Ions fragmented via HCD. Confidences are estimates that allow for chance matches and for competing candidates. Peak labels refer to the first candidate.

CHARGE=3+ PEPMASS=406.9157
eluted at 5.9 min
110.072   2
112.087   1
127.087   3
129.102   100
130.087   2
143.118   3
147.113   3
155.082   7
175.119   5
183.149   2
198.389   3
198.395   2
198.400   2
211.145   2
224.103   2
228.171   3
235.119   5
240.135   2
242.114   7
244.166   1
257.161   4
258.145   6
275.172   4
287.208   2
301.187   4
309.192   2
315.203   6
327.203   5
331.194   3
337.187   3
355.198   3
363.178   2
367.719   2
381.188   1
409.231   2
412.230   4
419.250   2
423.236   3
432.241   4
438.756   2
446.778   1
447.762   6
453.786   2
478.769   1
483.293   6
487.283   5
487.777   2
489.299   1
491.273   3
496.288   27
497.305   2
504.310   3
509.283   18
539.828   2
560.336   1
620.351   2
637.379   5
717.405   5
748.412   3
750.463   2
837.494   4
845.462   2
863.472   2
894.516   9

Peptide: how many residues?
Peptide length = 11 residues.

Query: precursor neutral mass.
Evaluating 3 × (m/z − 1.00728) gives 1217.725 Da.

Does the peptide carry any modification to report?
No modification to report.

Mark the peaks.
- y1-18, 129.102
- y9^2, 496.288
- y4, 509.283
- y8, 894.516
- internal PGS, 242.114
- internal PGSIK, 483.293
- y2-17, 258.145
- y8^2, 447.762
- y9-18^2, 487.283
- y5, 637.379
- y2-18, 257.161
- y2, 275.172
- y3, 412.230
- y7, 837.494
- internal PGSI, 355.198
- y1, 147.113
- y9^3, 331.194
- b2, 228.171
- y4-18, 491.273
- y1-17, 130.087
- internal PHQ, 363.178
- immonium H, 110.072
- y5-17, 620.351
- internal PGS-18, 224.103
- y7^2, 419.250
- y9-17^2, 487.777
- y8-18^2, 438.756
- y6, 750.463
- b2-17, 211.145
- y10^2, 560.336

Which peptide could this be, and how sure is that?
VKPGSIKPHQK
Estimated confidence: 99%